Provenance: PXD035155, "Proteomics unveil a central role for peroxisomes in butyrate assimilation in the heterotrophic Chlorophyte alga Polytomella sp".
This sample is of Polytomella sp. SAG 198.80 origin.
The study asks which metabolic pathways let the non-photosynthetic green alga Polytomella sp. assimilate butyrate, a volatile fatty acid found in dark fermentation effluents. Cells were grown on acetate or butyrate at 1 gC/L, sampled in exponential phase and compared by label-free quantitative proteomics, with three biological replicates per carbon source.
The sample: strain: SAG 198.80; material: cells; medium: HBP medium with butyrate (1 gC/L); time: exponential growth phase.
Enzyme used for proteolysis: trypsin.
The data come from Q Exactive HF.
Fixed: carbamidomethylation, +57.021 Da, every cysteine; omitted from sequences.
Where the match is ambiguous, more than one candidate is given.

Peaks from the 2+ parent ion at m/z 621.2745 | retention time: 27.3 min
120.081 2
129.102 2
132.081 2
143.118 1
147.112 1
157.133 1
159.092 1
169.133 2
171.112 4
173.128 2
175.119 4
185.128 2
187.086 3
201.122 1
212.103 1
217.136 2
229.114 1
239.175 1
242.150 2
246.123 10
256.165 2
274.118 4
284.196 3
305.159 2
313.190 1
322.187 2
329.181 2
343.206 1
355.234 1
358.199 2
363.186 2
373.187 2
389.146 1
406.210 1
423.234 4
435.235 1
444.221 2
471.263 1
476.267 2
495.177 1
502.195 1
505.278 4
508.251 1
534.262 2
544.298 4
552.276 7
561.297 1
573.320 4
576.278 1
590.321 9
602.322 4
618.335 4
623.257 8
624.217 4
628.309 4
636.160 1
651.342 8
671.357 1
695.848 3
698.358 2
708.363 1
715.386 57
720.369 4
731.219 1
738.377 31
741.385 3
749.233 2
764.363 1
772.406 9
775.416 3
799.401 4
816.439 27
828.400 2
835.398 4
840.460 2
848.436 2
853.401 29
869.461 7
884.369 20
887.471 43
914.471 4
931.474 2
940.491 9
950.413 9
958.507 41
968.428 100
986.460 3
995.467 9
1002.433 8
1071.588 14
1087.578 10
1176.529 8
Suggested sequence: SWDDSVETFR
Probability: 99%
Chemical formula: C54H76N14O20
Precursor error: -1.3 ppm
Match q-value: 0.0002
Observed mass: 1240.534 Da
Residues whose order the peaks leave open: S1-W2
Peak annotations:
- 120.08: immonium F
- 159.09: immonium W
- 175.12: y1
- 246.12: a2
- 274.12: b2
- 305.16: y2-NH3
- 322.19: y2
- 389.15: b3
- 406.21: y3-NH3
- 423.23: y3
- 534.26: y4-H2O
- 552.28: y4
- 651.34: y5
- 720.37: y6-H2O
- 738.38: y6
- 835.40: y7-H2O
- 853.40: y7
- 950.41: y8-H2O
- 968.43: y8